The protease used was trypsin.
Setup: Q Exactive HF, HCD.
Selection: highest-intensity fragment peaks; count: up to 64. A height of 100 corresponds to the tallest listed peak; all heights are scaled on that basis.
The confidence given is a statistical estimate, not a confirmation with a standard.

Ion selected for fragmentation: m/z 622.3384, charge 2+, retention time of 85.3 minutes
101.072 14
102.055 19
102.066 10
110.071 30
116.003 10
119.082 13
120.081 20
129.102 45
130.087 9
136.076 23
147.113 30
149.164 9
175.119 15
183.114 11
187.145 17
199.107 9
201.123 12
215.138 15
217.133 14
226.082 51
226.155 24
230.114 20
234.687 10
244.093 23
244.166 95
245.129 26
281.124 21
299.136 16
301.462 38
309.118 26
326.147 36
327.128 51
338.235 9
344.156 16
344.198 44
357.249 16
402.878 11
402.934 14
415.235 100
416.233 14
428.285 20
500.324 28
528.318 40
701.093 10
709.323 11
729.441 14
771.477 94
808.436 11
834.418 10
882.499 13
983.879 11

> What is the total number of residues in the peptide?
Number of residues: 11.

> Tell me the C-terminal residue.
The residue is lysine (K).

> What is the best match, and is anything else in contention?
ENTQPFVALPK
Match confidence: very high
Next best: n/a

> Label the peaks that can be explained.
imm. Q = 101.07, a1 = 102.06, imm. F = 120.08, y1-H2O = 129.10, y1-NH3 = 130.09, y1 = 147.11, b2-H2O = 226.08, y2-H2O = 226.16, b2 = 244.09, y2 = 244.17, int. NTQ-H2O = 326.15, b3-H2O = 327.13, int. NTQ = 344.16, int. PFV = 344.20, y3 = 357.25, int. PFVA = 415.24, y4 = 428.29, int. PFVAL = 528.32, y7 = 771.48